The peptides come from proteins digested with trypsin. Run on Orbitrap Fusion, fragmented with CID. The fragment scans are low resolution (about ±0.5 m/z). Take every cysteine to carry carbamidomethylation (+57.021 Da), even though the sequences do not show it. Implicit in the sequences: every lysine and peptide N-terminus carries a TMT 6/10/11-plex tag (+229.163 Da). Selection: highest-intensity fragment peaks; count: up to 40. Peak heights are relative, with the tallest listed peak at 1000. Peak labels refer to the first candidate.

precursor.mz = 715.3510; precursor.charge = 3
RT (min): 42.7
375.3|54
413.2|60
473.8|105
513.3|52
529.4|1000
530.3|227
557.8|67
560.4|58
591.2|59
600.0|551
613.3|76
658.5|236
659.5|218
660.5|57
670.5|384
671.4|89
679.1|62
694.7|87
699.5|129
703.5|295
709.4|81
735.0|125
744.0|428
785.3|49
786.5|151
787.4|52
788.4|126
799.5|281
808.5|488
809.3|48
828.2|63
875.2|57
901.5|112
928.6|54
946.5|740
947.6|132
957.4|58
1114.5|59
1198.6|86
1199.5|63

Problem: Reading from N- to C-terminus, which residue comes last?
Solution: Arginine, written R.

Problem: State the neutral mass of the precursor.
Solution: Neutral mass = 3 × (m/z − 1.00728) = 2143.031 Da.

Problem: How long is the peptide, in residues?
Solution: The peptide has 19 residues.

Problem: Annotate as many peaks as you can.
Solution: 375.3 y3 +SLR, 529.4 y5 +PG, 658.5 y6 +E, 786.5 y8 +GA, 901.5 y9 +D, 1198.6 y12 +PAE, 600.0 y12²⁺, 679.1 y14²⁺ +GT, 560.4 b3 +SEN, 788.4 b5 +VE, 946.5 b7 +GT, 473.8 b7²⁺, 1114.5 b9 +PA, 557.8 b9²⁺, 744.0 b13²⁺, 808.5 b14²⁺ +E, 928.6 b7-H2O, 613.3 b10-H2O²⁺, 699.5 b12-H2O²⁺, 799.5 b14-H2O²⁺, 709.4 precursor-H2O³⁺, 530.3 y5+i, 787.4 y8+i, 947.6 b7+i, 1199.5 y12+i

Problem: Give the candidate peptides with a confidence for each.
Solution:
1. SENVEGTPAEDGAEPGSLR: 99%

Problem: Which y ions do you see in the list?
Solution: y3, y5, y6, y8, y9, y12 and y14.

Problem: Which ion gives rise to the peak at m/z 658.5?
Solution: At m/z 658.5 the ion is y6, which denotes the last 6 residues (EPGSLR), charge 1+.